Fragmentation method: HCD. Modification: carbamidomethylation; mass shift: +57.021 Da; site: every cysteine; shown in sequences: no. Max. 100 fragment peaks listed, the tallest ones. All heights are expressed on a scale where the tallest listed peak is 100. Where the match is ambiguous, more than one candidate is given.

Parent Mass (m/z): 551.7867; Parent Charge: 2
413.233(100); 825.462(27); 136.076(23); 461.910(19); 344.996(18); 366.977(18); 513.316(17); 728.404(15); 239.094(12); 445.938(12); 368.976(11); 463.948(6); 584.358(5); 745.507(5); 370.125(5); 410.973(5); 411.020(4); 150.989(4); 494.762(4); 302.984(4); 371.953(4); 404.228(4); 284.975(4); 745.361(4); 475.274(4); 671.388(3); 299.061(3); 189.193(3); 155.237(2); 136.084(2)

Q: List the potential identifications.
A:
1. GGYPGSAPLQR (confidence 0.99)

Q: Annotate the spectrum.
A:
413.233	y8²⁺
825.462	y8
136.076	imm(Y)
513.316	y4
728.404	y7
584.358	y5
494.762	y9²⁺
404.228	y8-H2O²⁺
671.388	y6